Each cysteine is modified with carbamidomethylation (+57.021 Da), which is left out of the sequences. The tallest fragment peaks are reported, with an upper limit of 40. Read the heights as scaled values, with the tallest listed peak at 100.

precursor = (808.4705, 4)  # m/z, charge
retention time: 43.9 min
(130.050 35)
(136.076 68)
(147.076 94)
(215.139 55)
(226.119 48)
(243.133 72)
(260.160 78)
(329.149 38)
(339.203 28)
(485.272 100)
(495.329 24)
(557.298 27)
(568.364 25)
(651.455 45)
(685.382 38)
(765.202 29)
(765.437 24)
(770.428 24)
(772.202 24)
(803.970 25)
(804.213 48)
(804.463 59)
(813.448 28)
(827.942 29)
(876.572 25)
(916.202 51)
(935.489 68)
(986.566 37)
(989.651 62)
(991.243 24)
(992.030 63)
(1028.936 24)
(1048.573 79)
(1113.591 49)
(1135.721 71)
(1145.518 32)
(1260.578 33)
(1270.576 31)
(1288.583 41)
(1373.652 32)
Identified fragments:
* 147.076 = y1 +Q
* 260.160 = y2 +L
* 485.272 = y4 +PQ
* 1135.721 = y10
* 568.364 = y10²⁺
* 243.133 = b2 +EI
* 1113.591 = b9
* 557.298 = b9²⁺
* 685.382 = b11²⁺ +QK
* 770.428 = b13²⁺ +AV
* 827.942 = b14²⁺ +D
* 935.489 = b16²⁺ +SQ
* 992.030 = b17²⁺ +I
* 1048.573 = b18²⁺ +L
* 916.202 = b24³⁺
* 991.243 = b26³⁺ +PQ
* 1028.936 = b27³⁺ +L
* 130.050 = y1-NH3
* 215.139 = a2
* 803.970 = prec-H2O⁴⁺
* 804.213 = prec-NH3⁴⁺
* 226.119 = int PQ
* 339.203 = int IPQ
* 651.455 = int PKIKAI
* 804.463 = prec-NH3⁴⁺+i
Candidate: EITEQRKIDQKAVDSQILPKIKAIPQLQ - high, 90%
Mods: none
Molecular formula: C143H248N40O44
Monoisotopic mass: 3229.8398 Da
Bonds covered: 11 of 27
Protein match: Large ribosomal subunit protein eL6 (RPL6, Q02878)
Location: 241-268
Species: Homo sapiens
Termini: one end was not made by the enzyme
Residues the ladder does not order: E1-I2, T3-D9, Q10-K11, A12-V13, S15-Q16, P19-I24, P25-Q26

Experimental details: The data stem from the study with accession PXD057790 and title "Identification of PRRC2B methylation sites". Source species: Homo sapiens. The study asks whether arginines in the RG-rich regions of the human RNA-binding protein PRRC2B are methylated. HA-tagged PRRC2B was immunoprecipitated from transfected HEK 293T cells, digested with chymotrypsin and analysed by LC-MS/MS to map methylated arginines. Recorded for this sample: strain: HEK 293T; extract: chymotrypsin digest. The proteins had been digested by chymotrypsin. For these measurements the instrument was Q Exactive and fragmentation was done by HCD.